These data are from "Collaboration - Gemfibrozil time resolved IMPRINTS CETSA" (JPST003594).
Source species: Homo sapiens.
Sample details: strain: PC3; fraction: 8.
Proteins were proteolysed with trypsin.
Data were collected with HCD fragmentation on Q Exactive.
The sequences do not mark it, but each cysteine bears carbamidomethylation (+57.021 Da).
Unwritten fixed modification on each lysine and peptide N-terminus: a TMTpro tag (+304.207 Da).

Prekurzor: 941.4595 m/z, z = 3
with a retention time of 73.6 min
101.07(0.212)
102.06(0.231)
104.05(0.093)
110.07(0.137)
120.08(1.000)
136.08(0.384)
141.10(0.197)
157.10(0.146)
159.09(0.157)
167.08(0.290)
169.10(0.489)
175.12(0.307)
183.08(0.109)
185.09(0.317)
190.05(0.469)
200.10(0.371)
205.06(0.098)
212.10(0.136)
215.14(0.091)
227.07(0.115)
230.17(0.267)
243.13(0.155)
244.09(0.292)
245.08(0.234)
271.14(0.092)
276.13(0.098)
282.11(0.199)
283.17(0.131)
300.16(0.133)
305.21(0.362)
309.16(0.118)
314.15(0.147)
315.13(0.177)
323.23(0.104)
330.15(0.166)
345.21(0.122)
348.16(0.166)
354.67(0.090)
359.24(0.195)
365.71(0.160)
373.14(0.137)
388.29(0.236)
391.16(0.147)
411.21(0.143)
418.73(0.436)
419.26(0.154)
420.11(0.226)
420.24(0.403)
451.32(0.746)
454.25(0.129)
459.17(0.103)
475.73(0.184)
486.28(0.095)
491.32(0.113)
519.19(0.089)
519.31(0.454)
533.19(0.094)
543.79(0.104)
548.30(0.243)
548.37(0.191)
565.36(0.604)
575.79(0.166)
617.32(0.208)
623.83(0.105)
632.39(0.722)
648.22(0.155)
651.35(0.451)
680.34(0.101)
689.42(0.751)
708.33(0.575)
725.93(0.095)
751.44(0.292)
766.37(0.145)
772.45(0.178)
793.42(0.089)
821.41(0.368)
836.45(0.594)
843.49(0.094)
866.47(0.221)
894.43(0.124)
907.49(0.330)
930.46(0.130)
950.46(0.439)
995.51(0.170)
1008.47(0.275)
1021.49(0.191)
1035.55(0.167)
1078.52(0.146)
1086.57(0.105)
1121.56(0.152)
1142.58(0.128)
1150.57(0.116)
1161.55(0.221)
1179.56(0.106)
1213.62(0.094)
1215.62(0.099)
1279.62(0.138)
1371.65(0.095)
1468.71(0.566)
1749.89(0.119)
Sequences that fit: {"DVLGM[+15.9949]AQDEMAQAFEDWNK": 0.99}
Chemical formula: C110[13C]14H190N26[15N]4O40S2
Matched intensity: 40%
Backbone bonds with an ion: 16 of 18
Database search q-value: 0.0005
Source protein: 6-phosphogluconate dehydrogenase, decarboxylating (PGD, P52209)
Location: 207-225
Organism: Homo sapiens
Precursor neutral mass: 2821.357 Da
Interpreted peaks: {"y1": 451.32, "y2": 565.36, "y3": 751.44, "y4": 866.47, "y5": 995.51, "y6": 1142.58, "y7": 1213.62, "b1": 420.24, "b2": 519.31, "b3": 632.39, "b4": 689.42, "b5": 836.45, "b6": 907.49, "b7": 1035.55, "b8": 1150.57, "b9": 1279.62, "b5-CH4SO": 772.45, "b6-CH4SO": 843.49, "b8-CH4SO": 1086.57, "b9-CH4SO": 1215.62, "a2": 491.32, "int. AQA": 271.14, "int. AQD": 315.13, "int. AFE-H2O": 330.15, "int. AFE": 348.16, "int. QDE": 373.14, "imm Q": 101.07, "imm E": 102.06, "imm M": 104.05, "imm F": 120.08, "imm W": 159.09, "cleaved tag": 305.21}